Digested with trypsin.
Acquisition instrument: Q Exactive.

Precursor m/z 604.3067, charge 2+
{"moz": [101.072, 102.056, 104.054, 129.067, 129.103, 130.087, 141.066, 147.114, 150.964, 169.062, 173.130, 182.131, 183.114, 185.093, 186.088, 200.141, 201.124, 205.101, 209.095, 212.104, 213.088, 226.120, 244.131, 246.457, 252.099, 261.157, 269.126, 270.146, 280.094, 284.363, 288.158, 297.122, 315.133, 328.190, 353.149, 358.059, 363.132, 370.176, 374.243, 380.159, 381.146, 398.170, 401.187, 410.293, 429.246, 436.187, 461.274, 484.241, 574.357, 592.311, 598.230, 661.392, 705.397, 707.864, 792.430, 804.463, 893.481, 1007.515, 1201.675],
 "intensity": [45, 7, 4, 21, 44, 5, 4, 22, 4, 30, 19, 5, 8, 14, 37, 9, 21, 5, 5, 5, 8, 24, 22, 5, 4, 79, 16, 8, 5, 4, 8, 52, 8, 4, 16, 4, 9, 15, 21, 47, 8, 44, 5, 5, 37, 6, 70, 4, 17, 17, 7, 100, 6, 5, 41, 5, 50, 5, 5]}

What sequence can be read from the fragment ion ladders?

The precursor appears at m/z 604.3067 with charge 2+; its neutral mass is 1206.599 Da.

y series, read from the C-terminus, starting from water plus a proton (19.018):
y1 147.114: +128.096 = K
y2 261.157: +114.043 = N
y3 374.243: +113.086 = L/I
y4 461.274: +87.031 = S
y5 574.357: +113.083 = L/I
y6 661.392: +87.035 = S
y7 792.430: +131.038 = M
y8 893.481: +101.051 = T
Going from the last y ion to the whole peptide (MH+): 314.13 = a gap, perhaps Q + W

Putting the steps together: [314.13]TMSLSLNK. This is not a full sequence. L is written for L/I.

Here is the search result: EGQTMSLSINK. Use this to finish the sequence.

EGQ accounts for the 314.13 gap (calc. 314.123).
Whole peptide: calculated 1206.591 Da, measured 1206.599.

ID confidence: 90%
Ions assigned: 147.114 = y1, 261.157 = y2, 374.243 = y3, 461.274 = y4, 574.357 = y5, 661.392 = y6, 792.430 = y7, 893.481 = y8, 315.133 = b3, 129.103 = y1-H2O, 130.087 = y1-NH3, 244.131 = y2-NH3, 169.062 = b2-H2O, 297.122 = b3-H2O, 398.170 = b4-H2O, 102.056 = a1, 173.130 = internal SL-CO, 183.114 = internal SL-H2O, 186.088 = internal GQ, 201.124 = internal SL, 270.146 = internal SLS-H2O, 288.158 = internal SLS, 101.072 = immonium Q, 104.054 = immonium M